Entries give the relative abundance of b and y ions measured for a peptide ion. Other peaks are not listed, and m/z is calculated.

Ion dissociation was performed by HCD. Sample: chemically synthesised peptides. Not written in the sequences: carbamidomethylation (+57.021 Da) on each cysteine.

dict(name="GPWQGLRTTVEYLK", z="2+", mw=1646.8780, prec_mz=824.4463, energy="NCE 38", productMz=np.array([147.1128, 155.0815, 260.1969, 341.1608, 398.2166, 423.2602, 469.2194, 499.2643, 548.7985, 552.3028, 613.3198, 795.4260, 896.4737, 997.5214, 1009.5677, 1096.5898, 1179.6732, 1225.6324, 1388.6957, 1493.8110]), height=np.array([100, 42, 55, 27, 5, 18, 11, 6, 4, 5, 13, 12, 4, 19, 5, 17, 18, 93, 17, 5]), annotation=["y1", "b2", "y2", "b3", "b7^2+", "y3", "b4", "b9^2+", "b10^2+", "y4", "b11^2+", "b7", "b8", "b9", "y8", "b10", "y10", "b11", "b12", "y12"])

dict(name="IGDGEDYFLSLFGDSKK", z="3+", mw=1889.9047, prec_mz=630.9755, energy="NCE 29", productMz=np.array([147.1128, 171.1128, 275.2078, 286.1397, 341.1819, 362.2398, 397.7240, 441.2400, 472.2038, 477.2667, 497.7820, 534.2882, 571.3162, 587.2308, 652.8479, 681.3566, 710.3614, 750.2941, 774.8827, 794.4407, 803.3934, 860.9069, 881.4727, 889.4176, 897.3625, 994.5568, 1010.4465, 1097.4786, 1141.6252, 1304.6885, 1419.7155]), height=np.array([4, 16, 2, 4, 5, 7, 2, 4, 2, 2, 3, 21, 2, 3, 5, 32, 8, 7, 3, 12, 19, 31, 39, 100, 12, 17, 2, 2, 12, 4, 3]), annotation=["y1", "b2", "y2", "b3", "y6^2+", "y3", "y7^2+", "y8^2+", "b5", "y4", "y9^2+", "y5", "y10^2+", "b6", "y11^2+", "y6", "y12^2+", "b7", "y13^2+", "y7", "y14^2+", "y15^2+", "y8", "y16^2+", "b8", "y9", "b9", "b10", "y10", "y11", "y12"])

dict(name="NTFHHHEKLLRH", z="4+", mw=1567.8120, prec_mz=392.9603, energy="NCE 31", productMz=np.array([156.0768, 216.0979, 269.6766, 311.5190, 312.1779, 333.7241, 357.2053, 398.2454, 402.8916, 425.2619, 451.9144, 466.7749, 485.5970, 535.3043, 538.3460, 603.8338, 666.4410, 795.4835, 932.5425]), height=np.array([56, 10, 13, 55, 20, 18, 46, 45, 96, 52, 25, 89, 25, 100, 65, 32, 26, 31, 12]), annotation=["y1", "b2", "y4^2+", "y7^3+", "y2", "y5^2+", "y8^3+", "y6^2+", "y9^3+", "y3", "y10^3+", "y7^2+", "y11^3+", "y8^2+", "y4", "y9^2+", "y5", "y6", "y7"])

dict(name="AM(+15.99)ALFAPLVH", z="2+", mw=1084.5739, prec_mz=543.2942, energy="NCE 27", productMz=np.array([156.0768, 219.0798, 255.1452, 290.1169, 368.2292, 403.2010, 465.2820, 507.7757, 536.3191, 550.2694, 621.3065, 683.3875, 796.4716, 831.4433, 867.5087, 930.5117]), height=np.array([26, 69, 11, 91, 2, 21, 60, 7, 45, 9, 6, 92, 39, 1, 100, 2]), annotation=["y1", "b2", "y2", "b3", "y3", "b4", "y4", "y9^2+", "y5", "b5", "b6", "y6", "y7", "b8", "y8", "b9"])

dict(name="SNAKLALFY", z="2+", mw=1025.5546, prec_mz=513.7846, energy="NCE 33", productMz=np.array([182.0812, 202.0822, 273.1194, 329.1496, 401.2143, 514.2984, 585.3355, 698.4196, 754.4498, 825.4869, 845.4880]), height=np.array([100, 17, 9, 38, 5, 14, 37, 55, 3, 6, 11]), annotation=["y1", "b2", "b3", "y2", "b4", "b5", "b6", "b7", "y6", "y7", "b8"])

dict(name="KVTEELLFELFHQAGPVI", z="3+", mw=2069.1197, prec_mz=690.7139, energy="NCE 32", productMz=np.array([132.1019, 228.1707, 231.1703, 328.2231, 329.2183, 385.2445, 407.2395, 458.2609, 480.7737, 587.3035, 700.3876, 721.3992, 743.9006, 807.9299, 813.4716, 843.4485, 868.4676, 871.9592, 920.4856, 960.5400, 970.0198, 981.5516, 1089.5826, 1202.6667, 1349.7351]), height=np.array([53, 5, 3, 6, 2, 4, 3, 3, 2, 6, 23, 2, 11, 26, 23, 17, 3, 100, 3, 9, 9, 2, 8, 5, 4]), annotation=["y1", "b2", "y2", "y3", "b3", "y4", "b7^2+", "b4", "b8^2+", "b5", "b6", "y7", "b12^2+", "b13^2+", "b7", "b14^2+", "y8", "b15^2+", "b16^2+", "b8", "b17^2+", "y9", "b9", "b10", "b11"])

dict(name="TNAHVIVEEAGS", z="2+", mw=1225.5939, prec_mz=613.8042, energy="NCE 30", productMz=np.array([106.0499, 163.0713, 216.0979, 234.1084, 318.6768, 363.1510, 368.2110, 424.1939, 432.7323, 492.1936, 497.2536, 523.2623, 532.7722, 561.2829, 591.2620, 636.3464, 735.4148, 864.4574, 993.5000, 1064.5371, 1121.5586]), height=np.array([32, 72, 64, 21, 1, 10, 5, 19, 26, 5, 41, 70, 8, 4, 4, 74, 75, 82, 100, 40, 5]), annotation=["y1", "y2", "b2", "y3", "b6^2+", "y4", "b7^2+", "b4", "b8^2+", "y5", "b9^2+", "b5", "b10^2+", "b11^2+", "y6", "b6", "b7", "b8", "b9", "b10", "b11"])

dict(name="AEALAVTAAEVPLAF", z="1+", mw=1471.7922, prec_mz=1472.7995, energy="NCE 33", productMz=np.array([166.0863, 201.0870, 237.1234, 272.1241, 350.2074, 385.2082, 447.2602, 456.2453, 546.3286, 555.3137, 656.3614, 727.3985, 798.4356, 927.4782]), height=np.array([3, 36, 6, 91, 3, 56, 40, 100, 8, 62, 46, 50, 34, 15]), annotation=["y1", "b2", "y2", "b3", "y3", "b4", "y4", "b5", "y5", "b6", "b7", "b8", "b9", "b10"])

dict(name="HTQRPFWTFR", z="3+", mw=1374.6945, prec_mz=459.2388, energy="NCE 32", productMz=np.array([175.1190, 239.1139, 262.1404, 305.1608, 322.1874, 384.2010, 423.2350, 427.2214, 477.2407, 505.2720, 527.7645, 569.3013, 601.2987, 609.3143, 619.8251, 620.3263, 756.3828, 853.4355]), height=np.array([29, 10, 4, 6, 6, 2, 13, 5, 2, 5, 2, 31, 3, 15, 100, 88, 5, 28]), annotation=["y1", "b2", "b4^2+", "y4^2+", "y2", "b6^2+", "y3", "y6^2+", "b7^2+", "y7^2+", "b8^2+", "y8^2+", "b9^2+", "y4", "y9^2+", "b5", "y5", "y6"])

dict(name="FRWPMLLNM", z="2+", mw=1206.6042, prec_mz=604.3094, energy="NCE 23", productMz=np.array([150.0583, 264.1013, 304.1768, 377.1853, 416.2203, 472.7624, 490.2694, 529.7839, 530.7751, 718.3626, 831.4334, 904.4420, 944.5175, 1058.5604, 1060.5431]), height=np.array([15, 63, 6, 15, 7, 25, 13, 30, 15, 20, 51, 6, 100, 26, 9]), annotation=["y1", "y2", "b2", "y3", "b6^2+", "b7^2+", "y4", "b8^2+", "y8^2+", "y6", "b6", "y7", "b7", "b8", "y8"])